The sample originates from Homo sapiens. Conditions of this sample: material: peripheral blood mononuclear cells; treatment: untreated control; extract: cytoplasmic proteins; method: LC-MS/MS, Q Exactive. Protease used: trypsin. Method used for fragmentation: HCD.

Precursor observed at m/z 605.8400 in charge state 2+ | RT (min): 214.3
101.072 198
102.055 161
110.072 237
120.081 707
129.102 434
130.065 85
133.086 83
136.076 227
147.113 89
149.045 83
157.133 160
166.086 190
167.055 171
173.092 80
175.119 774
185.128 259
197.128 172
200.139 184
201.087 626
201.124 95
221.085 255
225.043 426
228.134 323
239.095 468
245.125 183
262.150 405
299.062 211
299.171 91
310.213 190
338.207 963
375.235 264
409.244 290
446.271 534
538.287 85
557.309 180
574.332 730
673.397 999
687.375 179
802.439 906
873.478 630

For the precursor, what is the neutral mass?
1209.665 Da, where the mass equals 2 times (m/z − 1.00728).

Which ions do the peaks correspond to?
{"Q immonium": 101.07, "E immonium": 102.06, "int LA-CO": 157.13, "int AE-CO": 173.09, "y1": 175.12, "int LA": 185.13, "a2": 197.13, "int VQ-CO": 200.14, "int AE": 201.09, "int LS": 201.12, "int VQ": 228.13, "y2-NH3": 245.13, "y2": 262.15, "int VQA": 299.17, "a3": 310.21, "b3": 338.21, "y3": 375.24, "b4": 409.24, "y4": 446.27, "b5": 538.29, "y5-NH3": 557.31, "y5": 574.33, "y6": 673.40, "y7": 802.44, "y8": 873.48}

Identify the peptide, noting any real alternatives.
[Gln->pyro-Glu]-QLLAEVQALSR
Estimated probability: 0.90
Runners-up: -

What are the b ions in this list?
b3, b4 and b5.

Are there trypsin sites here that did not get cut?
No missed cleavages.

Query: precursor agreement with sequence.
The m/z should be 605.8431 in theory, so the error is -5.2 ppm.